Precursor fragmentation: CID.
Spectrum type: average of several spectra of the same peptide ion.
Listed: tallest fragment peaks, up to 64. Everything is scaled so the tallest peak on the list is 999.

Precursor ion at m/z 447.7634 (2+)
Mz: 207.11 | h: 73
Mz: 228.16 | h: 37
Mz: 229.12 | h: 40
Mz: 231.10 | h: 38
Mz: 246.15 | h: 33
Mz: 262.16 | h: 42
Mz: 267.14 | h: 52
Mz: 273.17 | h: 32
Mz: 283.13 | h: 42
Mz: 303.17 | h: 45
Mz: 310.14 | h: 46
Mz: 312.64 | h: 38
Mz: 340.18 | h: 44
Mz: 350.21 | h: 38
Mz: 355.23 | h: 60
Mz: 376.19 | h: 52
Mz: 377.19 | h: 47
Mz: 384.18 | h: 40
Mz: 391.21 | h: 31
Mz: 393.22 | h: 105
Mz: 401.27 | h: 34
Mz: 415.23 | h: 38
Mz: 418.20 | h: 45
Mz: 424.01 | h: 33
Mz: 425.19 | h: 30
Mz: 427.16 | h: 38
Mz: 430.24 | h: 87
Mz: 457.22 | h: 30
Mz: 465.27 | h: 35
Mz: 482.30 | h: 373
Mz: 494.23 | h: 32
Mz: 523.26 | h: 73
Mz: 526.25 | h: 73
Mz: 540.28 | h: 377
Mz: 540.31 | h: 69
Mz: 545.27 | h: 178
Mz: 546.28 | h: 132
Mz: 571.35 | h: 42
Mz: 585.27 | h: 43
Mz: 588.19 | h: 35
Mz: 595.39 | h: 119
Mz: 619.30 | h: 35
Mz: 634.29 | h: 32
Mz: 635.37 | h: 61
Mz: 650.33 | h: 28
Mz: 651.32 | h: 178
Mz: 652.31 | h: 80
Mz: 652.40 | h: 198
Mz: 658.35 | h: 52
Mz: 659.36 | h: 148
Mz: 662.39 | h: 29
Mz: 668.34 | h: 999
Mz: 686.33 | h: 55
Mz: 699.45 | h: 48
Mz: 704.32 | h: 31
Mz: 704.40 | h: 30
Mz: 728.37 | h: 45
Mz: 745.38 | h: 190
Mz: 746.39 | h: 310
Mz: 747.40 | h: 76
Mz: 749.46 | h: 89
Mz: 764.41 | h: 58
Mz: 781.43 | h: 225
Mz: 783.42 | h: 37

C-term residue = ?
Arginine [R].

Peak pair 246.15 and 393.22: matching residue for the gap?
gap=147.07; residue=phenylalanine (F); residue mass=147.07

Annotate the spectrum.
246.15 y2 +AR | 393.22 y3 +F | 540.28 y4 +F | 668.34 y5 +Q | 781.43 y6 +L | 391.21 y6²⁺ | 355.23 b3 +LLQ | 229.12 y2-NH3 | 376.19 y3-NH3 | 523.26 y4-NH3 | 651.32 y5-NH3 | 764.41 y6-NH3 | 494.23 QFFA internal | 652.31 y5-NH3 13C

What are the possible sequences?
LLQFFAR
Posterior probability: 99%
Runners-up: none close

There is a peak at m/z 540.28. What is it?
For m/z 540.28, the assignment is y4: the last 4 residues (FFAR), charge 1+.